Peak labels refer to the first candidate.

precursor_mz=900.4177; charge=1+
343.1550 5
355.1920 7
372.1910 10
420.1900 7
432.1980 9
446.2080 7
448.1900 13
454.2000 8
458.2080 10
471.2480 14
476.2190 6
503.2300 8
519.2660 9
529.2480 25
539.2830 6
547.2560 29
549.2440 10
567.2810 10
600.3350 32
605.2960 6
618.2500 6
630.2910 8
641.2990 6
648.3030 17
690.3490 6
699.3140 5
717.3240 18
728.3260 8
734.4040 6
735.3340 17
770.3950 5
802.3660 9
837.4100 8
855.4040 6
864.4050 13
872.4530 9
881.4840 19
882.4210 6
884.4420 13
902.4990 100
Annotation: 641.30 = y6, 728.33 = y7, 448.19 = b5, 547.26 = b6, 648.30 = b7, 735.33 = b8, 529.25 = b6-H2O, 630.29 = b7-H2O, 717.32 = b8-H2O, 420.19 = a5, 519.27 = a6
Sequence: ATSGMVTSF (99%)
Modifications: none
Share of listed intensity explained: 31%
Cleavages seen: 6 of 8
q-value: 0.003
Protein: RNA-binding protein 33 (RBM33, Q96EV2)
Taxon: Homo sapiens
Measured neutral mass: 899.410 Da
Order taken from the database: A1-T2, G4-M5

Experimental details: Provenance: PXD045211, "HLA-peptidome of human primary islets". Sample organism: Homo sapiens. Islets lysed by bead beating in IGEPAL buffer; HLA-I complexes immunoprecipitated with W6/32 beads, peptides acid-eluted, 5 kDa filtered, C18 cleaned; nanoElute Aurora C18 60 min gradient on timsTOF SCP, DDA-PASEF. Sample conditions: material: pancreatic islets; clinical group: non-diabetic donor; treatment: none (untreated); extract: HLA class I-bound peptides (W6/32 immunoprecipitation). The experiment did not involve protease digestion of the sample. The experiment used timsTOF SCP as its mass spectrometer.